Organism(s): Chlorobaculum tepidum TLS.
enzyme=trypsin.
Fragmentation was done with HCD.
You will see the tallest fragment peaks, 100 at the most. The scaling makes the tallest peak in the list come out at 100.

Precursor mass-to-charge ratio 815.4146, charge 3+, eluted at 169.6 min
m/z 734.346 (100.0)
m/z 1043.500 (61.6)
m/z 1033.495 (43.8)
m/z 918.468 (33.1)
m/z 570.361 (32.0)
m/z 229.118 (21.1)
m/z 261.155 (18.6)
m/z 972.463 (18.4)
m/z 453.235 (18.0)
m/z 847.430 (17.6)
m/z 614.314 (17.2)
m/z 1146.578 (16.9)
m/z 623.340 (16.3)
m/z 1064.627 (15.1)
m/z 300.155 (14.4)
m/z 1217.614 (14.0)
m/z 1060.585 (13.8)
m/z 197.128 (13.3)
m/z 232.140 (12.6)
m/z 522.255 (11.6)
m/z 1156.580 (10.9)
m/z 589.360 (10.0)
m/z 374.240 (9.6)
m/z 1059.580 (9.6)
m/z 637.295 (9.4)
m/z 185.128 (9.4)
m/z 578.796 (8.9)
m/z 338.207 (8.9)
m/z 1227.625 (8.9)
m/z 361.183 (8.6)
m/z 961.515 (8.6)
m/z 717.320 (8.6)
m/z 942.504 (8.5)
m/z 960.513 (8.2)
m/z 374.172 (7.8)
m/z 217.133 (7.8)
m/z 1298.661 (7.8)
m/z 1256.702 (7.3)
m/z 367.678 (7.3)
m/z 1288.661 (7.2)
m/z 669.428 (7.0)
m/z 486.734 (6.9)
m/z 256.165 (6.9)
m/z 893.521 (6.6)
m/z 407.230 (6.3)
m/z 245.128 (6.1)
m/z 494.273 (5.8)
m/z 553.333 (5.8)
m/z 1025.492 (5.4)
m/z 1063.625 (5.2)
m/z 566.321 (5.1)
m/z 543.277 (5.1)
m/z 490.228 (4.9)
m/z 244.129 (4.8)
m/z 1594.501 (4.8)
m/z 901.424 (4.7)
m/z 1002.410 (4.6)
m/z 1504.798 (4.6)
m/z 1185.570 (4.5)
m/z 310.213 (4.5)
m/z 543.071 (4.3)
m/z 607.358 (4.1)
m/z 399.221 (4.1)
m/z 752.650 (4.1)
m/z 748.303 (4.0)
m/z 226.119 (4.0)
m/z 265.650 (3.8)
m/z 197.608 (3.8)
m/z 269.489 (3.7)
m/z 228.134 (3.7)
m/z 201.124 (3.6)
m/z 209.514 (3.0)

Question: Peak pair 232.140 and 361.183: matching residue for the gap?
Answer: Here the gap is 129.043, a match for glutamate (E) with its residue mass of 129.043.

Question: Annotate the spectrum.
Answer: {"y2 +GR": 232.140, "y3 +E": 361.183, "y4 +E": 490.228, "y5 +F": 637.295, "y6 +P": 734.346, "y6++": 367.678, "y7 +L": 847.430, "y8 +A": 918.468, "y9 +D": 1033.495, "y10 +L": 1146.578, "y11 +A": 1217.614, "y12 +A": 1288.661, "b8": 901.424, "b9 +A": 972.463, "b9++": 486.734, "b10 +A": 1043.500, "b10++": 522.255, "b11 +L": 1156.580, "b11++": 578.796, "b12 +A": 1227.625, "b12++": 614.314, "b13 +A": 1298.661, "y6-NH3": 717.320, "b10-H2O": 1025.492, "int. AL": 185.128, "int. LD-CO": 201.124, "int. PF-CO": 217.133, "int. IN": 228.134, "int. LD": 229.118, "int. PF": 245.128, "int. AAL": 256.165, "int. ALD": 300.155, "int. PFE": 374.172}

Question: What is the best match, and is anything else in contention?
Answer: AKINEDTEAALAALDALPFEEGR
Conf.: secure, 99%

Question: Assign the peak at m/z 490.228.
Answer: The identity of the m/z 490.228 peak is y4: the last 4 residues (EEGR), charge 1+.

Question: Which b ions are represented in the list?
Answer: b8, b9, b10, b11, b12 and b13.

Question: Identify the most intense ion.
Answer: Ion: y6. m/z: 734.346. Corresponds to the last 6 residues (PFEEGR), charge 1+.